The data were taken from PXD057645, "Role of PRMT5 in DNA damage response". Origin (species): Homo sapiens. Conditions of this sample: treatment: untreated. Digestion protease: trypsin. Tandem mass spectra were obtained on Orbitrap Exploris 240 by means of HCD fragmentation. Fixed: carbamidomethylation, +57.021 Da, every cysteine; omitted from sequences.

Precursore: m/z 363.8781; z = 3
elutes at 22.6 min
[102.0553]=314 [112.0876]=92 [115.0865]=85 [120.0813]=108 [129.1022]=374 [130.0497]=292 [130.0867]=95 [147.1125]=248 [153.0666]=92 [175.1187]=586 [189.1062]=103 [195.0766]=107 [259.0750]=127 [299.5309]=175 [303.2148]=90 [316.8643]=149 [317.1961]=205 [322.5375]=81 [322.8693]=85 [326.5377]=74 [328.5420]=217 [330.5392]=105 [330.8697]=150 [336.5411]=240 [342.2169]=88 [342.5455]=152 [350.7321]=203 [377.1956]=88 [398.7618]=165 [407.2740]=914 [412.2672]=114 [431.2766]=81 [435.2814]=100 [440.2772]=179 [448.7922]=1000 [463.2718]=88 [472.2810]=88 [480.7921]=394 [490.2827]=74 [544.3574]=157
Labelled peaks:
ion	m/z
a1+	102.0553
Imm-R-NH3	112.0876
b1+	130.0497
y1+	175.1187
b2-H2O+	259.0750
y2+	303.2148
y5-NH3++	342.2169
precursor-CH4SO+++	342.5455
y5++	350.7321
y6-NH3++	398.7618
y6++	407.2740
y3+	431.2766
y7-CH4SO++	448.7922
y7-NH3++	472.2810
y7++	480.7921
y4+	544.3574
First choice: [Acetyl]-SM[Oxidation]LRLQKR
Probability: 0.99
PTMs: acetylation on the N-terminus and oxidation on M2; Chemical formula: C45H84N16O13S; Theoretical neutral mass: 1088.6124 Da; Precursor mass error: +0.0 ppm; Explained intensity: 59%; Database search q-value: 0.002; Protein: Large ribosomal subunit protein eL19 (RPL19, P84098); Order not fixed by the main ion series: none